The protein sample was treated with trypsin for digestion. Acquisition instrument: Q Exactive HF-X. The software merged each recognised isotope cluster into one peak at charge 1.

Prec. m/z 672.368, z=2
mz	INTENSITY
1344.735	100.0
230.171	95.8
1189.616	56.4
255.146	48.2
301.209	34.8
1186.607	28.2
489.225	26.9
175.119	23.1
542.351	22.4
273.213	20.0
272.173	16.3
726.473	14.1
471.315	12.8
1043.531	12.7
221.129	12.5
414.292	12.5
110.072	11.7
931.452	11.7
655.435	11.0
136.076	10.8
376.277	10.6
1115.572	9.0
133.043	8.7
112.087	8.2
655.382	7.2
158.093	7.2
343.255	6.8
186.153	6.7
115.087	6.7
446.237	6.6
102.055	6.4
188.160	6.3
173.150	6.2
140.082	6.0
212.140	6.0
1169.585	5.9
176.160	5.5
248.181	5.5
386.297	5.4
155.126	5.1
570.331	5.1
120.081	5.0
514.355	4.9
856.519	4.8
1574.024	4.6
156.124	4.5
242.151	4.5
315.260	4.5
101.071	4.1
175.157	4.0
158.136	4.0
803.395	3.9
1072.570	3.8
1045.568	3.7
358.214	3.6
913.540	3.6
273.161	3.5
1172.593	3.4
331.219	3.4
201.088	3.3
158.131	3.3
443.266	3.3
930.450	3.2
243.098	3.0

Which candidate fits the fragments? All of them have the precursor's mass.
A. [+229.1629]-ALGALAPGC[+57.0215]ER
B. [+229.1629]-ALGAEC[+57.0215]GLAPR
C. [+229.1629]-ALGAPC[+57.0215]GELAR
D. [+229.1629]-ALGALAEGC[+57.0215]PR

(D)

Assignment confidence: almost certain, 99%
Fragment annotation: imm(E) at 102.055; imm(R-NH3) at 112.087; imm(C(cam)) at 133.043; y1-NH3 at 158.093; y1 at 175.119; intact tag at 230.171; internal LGA at 242.151; y2-NH3 at 255.146; y2 at 272.173; a1 at 273.213; b1 at 301.209; a2 at 386.297; b2 at 414.292; b3 at 471.315; y4 at 489.225; a4 at 514.355; b4 at 542.351; b5 at 655.435; b6 at 726.473; y9 at 930.450; y10 at 1043.531; b9 at 1072.570